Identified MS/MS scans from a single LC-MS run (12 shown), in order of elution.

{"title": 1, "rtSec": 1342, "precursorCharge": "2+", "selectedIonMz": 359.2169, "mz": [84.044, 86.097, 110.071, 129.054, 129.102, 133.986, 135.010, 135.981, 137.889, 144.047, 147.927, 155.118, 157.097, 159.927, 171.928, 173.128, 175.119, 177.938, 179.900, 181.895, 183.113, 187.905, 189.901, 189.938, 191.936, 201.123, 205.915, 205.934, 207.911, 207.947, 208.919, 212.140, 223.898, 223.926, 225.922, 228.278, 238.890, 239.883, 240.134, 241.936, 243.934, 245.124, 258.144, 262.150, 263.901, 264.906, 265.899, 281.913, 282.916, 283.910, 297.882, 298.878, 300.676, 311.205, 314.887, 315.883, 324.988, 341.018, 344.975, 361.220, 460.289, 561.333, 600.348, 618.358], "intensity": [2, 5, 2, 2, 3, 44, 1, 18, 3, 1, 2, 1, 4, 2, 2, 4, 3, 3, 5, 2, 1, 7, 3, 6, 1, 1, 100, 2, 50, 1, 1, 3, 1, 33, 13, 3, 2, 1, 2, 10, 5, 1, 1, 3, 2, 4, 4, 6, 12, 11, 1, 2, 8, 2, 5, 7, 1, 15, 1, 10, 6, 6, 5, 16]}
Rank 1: VGTVVSR
ID confidence: 90%
Ions assigned: 129.102: a2; 157.097: b2; 175.119: y1; 240.134: b3-H2O; 245.124: y2-NH3; 258.144: b3; 262.150: y2; 300.676: y6-H2O²⁺; 361.220: y3; 460.289: y4; 561.333: y5; 600.348: y6-H2O; 618.358: y6

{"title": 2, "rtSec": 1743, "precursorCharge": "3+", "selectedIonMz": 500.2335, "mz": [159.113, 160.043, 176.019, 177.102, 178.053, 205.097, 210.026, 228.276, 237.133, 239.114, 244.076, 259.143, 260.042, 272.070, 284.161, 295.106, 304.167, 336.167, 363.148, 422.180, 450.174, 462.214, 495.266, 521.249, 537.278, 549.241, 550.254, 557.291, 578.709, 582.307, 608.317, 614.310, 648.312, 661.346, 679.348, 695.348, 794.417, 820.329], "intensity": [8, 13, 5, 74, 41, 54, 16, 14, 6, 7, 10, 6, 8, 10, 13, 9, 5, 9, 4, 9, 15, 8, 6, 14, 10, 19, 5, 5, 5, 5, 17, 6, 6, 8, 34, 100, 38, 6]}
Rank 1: [Gln->pyro-Glu]-QC[Carbamidomethyl]NPTHVPSGPGHK
ID confidence: 90%
Ions assigned: 244.076: a2; 272.070: b2; 495.266: y5; 557.291: y11²⁺; 582.307: y6; 614.310: y12²⁺; 661.346: y7-H2O; 679.348: y7; 820.329: b7

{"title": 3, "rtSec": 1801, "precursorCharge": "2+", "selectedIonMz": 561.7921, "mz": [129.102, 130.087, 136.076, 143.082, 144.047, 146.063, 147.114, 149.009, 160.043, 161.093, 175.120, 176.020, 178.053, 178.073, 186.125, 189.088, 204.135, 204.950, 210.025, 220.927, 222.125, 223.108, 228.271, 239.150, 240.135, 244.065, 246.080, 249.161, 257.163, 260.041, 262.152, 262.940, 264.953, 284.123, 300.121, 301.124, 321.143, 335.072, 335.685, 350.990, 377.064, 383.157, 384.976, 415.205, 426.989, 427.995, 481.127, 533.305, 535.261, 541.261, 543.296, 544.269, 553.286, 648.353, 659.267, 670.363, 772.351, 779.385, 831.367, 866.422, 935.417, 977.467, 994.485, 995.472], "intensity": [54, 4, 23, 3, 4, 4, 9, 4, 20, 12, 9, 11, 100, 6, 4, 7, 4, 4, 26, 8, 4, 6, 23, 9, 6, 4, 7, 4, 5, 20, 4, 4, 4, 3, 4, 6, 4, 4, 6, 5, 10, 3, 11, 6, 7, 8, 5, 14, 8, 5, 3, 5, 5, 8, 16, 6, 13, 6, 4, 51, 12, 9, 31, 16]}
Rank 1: KQSMLC[Carbamidomethyl]TVR
ID confidence: 99%
Ions assigned: 175.120: y1; 239.150: b2-H2O; 240.135: b2-NH3; 257.163: b2; 535.261: y4; 553.286: prec-NH3²⁺; 648.353: y5; 779.385: y6; 866.422: y7; 977.467: y8-NH3; 994.485: y8

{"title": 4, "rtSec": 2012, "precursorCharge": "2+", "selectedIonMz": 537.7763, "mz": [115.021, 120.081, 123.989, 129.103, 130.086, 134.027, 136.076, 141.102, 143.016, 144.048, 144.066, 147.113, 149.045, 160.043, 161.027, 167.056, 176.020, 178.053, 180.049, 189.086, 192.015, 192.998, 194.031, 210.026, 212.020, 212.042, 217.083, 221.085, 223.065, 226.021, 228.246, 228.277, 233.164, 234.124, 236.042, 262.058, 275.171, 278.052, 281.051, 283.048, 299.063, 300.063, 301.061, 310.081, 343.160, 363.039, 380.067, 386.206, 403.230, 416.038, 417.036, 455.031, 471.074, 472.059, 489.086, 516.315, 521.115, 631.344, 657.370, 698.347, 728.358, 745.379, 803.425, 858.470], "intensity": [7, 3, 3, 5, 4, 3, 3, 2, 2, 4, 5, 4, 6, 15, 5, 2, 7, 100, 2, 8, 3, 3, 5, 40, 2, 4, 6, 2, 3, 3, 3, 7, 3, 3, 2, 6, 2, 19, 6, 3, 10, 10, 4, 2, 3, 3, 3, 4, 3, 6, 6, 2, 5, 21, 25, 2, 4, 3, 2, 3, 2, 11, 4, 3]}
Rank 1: DTINDIQQK
ID confidence: 90%
Ions assigned: 129.103: y1-H2O; 130.086: y1-NH3; 147.113: y1; 189.086: a2; 217.083: b2; 275.171: y2; 386.206: y3-NH3; 403.230: y3; 516.315: y4; 631.344: y5; 728.358: y6-NH3; 745.379: y6; 858.470: y7

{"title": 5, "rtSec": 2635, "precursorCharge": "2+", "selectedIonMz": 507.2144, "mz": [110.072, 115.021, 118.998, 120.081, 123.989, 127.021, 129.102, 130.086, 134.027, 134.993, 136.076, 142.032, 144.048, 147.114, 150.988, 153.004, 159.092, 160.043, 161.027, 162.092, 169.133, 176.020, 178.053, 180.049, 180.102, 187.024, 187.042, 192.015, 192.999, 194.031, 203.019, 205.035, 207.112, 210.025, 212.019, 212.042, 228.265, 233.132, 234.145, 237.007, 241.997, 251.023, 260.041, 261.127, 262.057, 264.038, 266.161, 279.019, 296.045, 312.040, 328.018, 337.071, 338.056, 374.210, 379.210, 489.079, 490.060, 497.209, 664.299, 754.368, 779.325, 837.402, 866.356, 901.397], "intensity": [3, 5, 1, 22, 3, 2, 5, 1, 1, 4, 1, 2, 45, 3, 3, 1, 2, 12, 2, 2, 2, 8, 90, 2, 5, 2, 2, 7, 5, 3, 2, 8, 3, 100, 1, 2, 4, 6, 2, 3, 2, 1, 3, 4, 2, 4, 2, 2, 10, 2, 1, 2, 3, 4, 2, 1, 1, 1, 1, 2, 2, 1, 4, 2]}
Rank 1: FSDDSWEK
ID confidence: 90%
Ions assigned: 120.081: F immonium; 129.102: y1-H2O; 130.086: y1-NH3; 147.114: y1; 159.092: W immonium; 207.112: a2; 664.299: y5; 779.325: y6; 866.356: y7

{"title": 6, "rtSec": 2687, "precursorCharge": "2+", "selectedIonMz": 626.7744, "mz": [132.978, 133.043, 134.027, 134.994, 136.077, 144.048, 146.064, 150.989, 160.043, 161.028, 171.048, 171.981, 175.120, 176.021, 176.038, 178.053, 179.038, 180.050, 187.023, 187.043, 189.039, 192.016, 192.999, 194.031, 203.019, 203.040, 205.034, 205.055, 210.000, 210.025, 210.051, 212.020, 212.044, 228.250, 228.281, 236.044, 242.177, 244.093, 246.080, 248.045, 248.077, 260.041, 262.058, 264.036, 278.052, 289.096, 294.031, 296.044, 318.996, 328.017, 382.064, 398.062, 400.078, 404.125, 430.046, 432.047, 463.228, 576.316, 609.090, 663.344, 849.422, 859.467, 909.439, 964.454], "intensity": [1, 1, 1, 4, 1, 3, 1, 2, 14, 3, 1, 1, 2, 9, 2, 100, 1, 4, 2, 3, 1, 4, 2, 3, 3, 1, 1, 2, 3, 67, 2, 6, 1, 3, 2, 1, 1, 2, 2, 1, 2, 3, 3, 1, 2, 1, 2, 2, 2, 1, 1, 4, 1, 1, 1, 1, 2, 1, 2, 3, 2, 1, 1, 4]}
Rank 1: C[Carbamidomethyl]QDWSISNSR
ID confidence: 90%
Ions assigned: 133.043: a1; 175.120: y1; 289.096: b2; 404.125: b3; 463.228: y4; 576.316: y5; 663.344: y6; 849.422: y7; 964.454: y8

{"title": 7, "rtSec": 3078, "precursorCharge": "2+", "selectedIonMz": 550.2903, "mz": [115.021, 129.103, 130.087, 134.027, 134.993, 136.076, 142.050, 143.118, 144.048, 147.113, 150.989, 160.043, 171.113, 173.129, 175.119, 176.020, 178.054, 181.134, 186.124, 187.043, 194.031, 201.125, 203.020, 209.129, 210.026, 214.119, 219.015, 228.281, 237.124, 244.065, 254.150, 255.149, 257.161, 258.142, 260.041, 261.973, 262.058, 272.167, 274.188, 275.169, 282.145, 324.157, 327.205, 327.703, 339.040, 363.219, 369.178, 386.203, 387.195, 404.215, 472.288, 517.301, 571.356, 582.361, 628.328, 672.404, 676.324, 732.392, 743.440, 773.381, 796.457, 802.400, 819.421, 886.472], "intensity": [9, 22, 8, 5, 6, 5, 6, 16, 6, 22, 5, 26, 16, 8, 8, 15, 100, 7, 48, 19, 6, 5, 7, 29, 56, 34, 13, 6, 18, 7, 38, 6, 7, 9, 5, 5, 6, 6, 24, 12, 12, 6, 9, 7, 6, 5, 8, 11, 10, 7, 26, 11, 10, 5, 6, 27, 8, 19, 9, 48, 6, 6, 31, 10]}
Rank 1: NVLPSAEDVR
ID confidence: 98%
Ions assigned: 175.119: y1; 186.124: a2; 214.119: b2; 257.161: y2-NH3; 274.188: y2; 327.205: b3; 387.195: y7²⁺; 676.324: y6; 773.381: y7; 886.472: y8

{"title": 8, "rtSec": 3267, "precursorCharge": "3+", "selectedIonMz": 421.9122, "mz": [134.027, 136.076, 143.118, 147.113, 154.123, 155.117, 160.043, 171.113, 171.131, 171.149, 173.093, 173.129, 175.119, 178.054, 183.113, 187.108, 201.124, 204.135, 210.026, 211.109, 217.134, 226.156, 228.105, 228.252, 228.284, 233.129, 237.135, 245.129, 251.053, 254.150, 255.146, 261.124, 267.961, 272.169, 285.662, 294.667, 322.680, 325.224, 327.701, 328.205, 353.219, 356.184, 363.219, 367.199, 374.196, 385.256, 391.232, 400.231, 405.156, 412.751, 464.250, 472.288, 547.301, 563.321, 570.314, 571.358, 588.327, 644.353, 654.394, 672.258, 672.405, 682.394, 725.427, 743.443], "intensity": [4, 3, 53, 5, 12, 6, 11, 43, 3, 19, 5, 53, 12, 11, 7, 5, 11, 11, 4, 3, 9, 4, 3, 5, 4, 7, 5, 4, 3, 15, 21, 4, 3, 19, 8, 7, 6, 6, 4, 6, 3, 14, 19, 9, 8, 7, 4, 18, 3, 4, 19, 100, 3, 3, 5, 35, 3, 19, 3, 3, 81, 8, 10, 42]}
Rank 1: HVHITLVPYGK
ID confidence: 90%
Ions assigned: 136.076: Y immonium; 147.113: y1; 187.108: y2-NH3; 204.135: y2; 237.135: b2; 285.662: b5-H2O²⁺; 294.667: b5²⁺; 356.184: b3-H2O; 367.199: y3; 374.196: b3; 464.250: y4; 563.321: y5; 570.314: b5-H2O; 588.327: b5
Likely co-fragmented peptide: VATVSLPR, 2+, precursor 421.76. Ions: 171.113: b2; 175.119: y1; 385.256: y3; 472.288: y4; 571.358: y5; 672.405: y6; 743.443: y7

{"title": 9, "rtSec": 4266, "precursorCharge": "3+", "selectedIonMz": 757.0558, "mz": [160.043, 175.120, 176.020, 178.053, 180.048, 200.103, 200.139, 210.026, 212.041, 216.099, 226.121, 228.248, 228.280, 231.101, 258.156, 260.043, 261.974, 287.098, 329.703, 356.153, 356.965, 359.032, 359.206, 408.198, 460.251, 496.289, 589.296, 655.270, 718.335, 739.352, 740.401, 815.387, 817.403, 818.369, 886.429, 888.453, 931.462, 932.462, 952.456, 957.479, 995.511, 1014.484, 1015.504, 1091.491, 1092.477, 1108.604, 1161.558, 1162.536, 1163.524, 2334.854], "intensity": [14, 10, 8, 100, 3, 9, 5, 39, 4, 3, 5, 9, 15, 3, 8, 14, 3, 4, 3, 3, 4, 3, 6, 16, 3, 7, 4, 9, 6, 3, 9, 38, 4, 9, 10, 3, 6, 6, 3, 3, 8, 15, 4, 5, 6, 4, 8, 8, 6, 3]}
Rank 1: VLKPPGGGSSDIFGAAPEETSPR
ID confidence: 99%
Ions assigned: 175.120: y1; 200.103: internal GAA; 359.206: y3; 408.198: y7²⁺; 460.251: y4; 589.296: y5; 718.335: y6; 815.387: y7; 886.429: y8; 957.479: y9; 995.511: b11; 1014.484: y10; 1108.604: b12; 1161.558: y11

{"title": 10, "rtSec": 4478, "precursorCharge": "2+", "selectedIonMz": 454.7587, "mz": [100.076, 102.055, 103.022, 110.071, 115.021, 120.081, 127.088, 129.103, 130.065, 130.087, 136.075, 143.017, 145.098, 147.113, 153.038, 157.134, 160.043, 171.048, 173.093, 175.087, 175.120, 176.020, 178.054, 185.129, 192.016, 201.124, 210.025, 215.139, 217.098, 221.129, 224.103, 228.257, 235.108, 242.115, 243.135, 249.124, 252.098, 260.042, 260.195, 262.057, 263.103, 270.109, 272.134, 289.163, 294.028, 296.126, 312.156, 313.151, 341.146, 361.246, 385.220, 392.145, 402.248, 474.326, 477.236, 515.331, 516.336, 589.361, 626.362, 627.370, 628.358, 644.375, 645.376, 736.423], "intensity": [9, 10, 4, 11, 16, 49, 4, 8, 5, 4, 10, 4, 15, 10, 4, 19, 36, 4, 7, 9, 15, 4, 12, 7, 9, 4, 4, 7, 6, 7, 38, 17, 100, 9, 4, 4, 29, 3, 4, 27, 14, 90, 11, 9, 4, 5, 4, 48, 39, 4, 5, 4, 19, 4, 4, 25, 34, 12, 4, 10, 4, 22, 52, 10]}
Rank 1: ATFDITLK
ID confidence: 90%
Ions assigned: 120.081: F immonium; 129.103: y1-H2O; 130.087: y1-NH3; 145.098: a2; 147.113: y1; 173.093: b2; 260.195: y2; 361.246: y3; 474.326: y4; 589.361: y5; 736.423: y6

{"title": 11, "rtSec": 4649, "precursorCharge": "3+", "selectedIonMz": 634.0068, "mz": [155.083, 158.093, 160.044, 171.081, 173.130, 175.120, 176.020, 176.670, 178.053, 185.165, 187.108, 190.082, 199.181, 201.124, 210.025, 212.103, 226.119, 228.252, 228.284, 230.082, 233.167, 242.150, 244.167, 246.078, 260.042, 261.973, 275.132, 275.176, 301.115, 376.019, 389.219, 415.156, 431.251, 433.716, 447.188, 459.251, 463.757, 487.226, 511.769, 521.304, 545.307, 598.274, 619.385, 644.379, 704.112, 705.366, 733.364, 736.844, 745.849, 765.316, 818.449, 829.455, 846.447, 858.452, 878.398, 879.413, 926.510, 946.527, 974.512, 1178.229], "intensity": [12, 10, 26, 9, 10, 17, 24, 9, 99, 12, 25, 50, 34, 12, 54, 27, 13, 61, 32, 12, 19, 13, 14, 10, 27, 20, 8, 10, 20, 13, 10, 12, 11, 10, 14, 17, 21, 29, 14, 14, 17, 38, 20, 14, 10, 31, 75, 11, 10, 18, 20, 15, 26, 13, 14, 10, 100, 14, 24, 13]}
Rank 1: RASGDFVLQPNAVEQLR
ID confidence: 99%
Ions assigned: 158.093: b3²⁺; 175.120: y1; 463.757: y8²⁺; 487.226: b5; 545.307: y4; 644.379: y5; 705.366: a7; 733.364: b7; 818.449: a8; 829.455: y7; 846.447: b8; 926.510: y8; 974.512: b9

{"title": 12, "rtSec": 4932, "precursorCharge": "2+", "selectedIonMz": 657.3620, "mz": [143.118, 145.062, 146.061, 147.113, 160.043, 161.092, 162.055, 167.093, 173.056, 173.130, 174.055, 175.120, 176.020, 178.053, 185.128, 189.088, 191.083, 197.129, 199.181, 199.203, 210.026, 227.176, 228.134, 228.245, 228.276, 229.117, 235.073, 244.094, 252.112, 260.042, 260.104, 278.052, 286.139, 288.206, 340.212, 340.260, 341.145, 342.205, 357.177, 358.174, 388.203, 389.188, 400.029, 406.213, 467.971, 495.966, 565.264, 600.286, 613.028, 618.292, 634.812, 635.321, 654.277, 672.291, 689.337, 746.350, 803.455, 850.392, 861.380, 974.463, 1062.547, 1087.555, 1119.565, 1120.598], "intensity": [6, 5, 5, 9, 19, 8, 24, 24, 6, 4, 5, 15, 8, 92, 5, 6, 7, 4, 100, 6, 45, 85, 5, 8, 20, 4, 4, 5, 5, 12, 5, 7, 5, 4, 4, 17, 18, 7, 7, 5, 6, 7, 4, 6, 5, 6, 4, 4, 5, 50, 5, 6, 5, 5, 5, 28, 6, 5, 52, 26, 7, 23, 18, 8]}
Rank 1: LILIDGAPDQMK
ID confidence: 99%
Ions assigned: 145.062: internal DG-CO; 147.113: y1; 173.056: internal DG; 199.181: a2; 227.176: b2; 229.117: internal ID; 244.094: internal DQ; 286.139: internal IDG; 340.260: b3; 341.145: internal PDQ; 342.205: internal LID; 357.177: internal IDGA; 388.203: y3-H2O; 389.188: y3-NH3; 406.213: y3; 600.286: y5-H2O; 618.292: y5; 689.337: y6; 746.350: y7; 861.380: y8; 974.463: y9; 1087.555: y10

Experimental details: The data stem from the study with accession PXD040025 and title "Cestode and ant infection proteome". This one is from Temnothorax nylanderi. Haemolymph in ammonium bicarbonate, reduced (DTT), alkylated (iodoacetamide), LysC/trypsin digested, C18 StageTip; nanoLC 50 cm C18, 90 min gradient, Orbitrap Exploris 480 Top20 DDA with HCD. Protease: trypsin. Fragmentation mode: HCD.